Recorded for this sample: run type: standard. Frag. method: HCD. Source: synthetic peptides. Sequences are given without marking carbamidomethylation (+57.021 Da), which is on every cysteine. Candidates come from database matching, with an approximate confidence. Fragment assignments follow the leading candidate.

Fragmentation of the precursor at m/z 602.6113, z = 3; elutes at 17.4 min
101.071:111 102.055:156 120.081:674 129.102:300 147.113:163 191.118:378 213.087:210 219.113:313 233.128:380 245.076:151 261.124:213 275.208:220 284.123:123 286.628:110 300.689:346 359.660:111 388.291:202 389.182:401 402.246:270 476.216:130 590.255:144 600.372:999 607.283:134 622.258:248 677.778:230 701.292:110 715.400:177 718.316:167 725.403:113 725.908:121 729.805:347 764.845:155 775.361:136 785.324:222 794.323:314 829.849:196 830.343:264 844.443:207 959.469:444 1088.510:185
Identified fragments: 147.11 is y1, 275.21 is y2, 388.29 is y3, 600.37 is y5, 300.69 is y5^2, 715.40 is y6, 844.44 is y7, 959.47 is y8, 1088.51 is y9, 261.12 is b2, 389.18 is b3, 476.22 is b4, 590.26 is b5, 718.32 is b6, 129.10 is y1-18, 764.85 is y13-17^2, 701.29 is b6-17, 233.13 is a2, 213.09 is internal DP, 245.08 is internal ED, 101.07 is Q immonium, 102.06 is E immonium
Peptide call: PYQSNQEDEDPDIKK - secure, 99%
Formula: C76H116N20O31 | Theoretical neutral mass: 1804.8115 Da | Matched intensity: 56% | Backbone bonds with an ion: 12 of 14 | Order not shown by the fragments: P1-Y2, P11-D12